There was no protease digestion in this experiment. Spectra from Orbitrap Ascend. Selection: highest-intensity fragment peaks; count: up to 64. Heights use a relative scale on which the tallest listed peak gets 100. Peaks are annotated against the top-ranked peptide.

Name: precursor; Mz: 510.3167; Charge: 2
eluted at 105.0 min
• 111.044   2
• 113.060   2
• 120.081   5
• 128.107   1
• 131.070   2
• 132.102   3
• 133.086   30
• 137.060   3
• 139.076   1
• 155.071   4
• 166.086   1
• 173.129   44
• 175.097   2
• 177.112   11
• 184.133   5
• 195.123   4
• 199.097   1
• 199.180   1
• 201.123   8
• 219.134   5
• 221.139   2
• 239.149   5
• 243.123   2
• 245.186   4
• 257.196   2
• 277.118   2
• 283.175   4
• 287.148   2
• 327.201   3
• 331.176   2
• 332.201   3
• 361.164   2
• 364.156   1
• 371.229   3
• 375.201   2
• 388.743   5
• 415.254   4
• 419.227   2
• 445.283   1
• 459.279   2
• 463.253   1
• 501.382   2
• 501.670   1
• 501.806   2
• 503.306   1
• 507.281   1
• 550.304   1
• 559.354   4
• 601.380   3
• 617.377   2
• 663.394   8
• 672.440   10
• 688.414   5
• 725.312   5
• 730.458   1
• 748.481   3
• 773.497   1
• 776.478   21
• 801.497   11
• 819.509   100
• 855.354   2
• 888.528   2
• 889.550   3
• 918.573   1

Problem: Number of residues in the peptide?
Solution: The peptide has 9 residues.

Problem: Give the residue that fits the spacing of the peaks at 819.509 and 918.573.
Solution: Taking the difference yields 99.064, in agreement with valine (V), residue mass 99.068.

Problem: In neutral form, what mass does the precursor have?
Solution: The value is 1018.619 Da, the product of (m/z − 1.00728) and 2.

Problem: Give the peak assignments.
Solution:
819.509 y7
173.129 a2
801.497 b7
672.440 y6
201.123 b2
120.081 immonium F
219.134 y2
559.354 y5
132.102 y1
888.528 b8
501.806 prec-NH3^2
617.377 b5
918.573 y8
773.497 a7
730.458 b6

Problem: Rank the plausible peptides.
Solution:
1. TVFLRLASL (prob. 0.99)

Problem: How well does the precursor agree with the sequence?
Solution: The deviation from the calculated m/z of 510.3160 is +1.3 ppm.

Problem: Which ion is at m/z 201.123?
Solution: The annotation at m/z 201.123 is b2, which stands for the first 2 residues (TV), charge 1+.

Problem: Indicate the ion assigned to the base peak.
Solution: The peak at m/z 819.509 is the ion y7, which here means the last 7 residues (FLRLASL), charge 1+.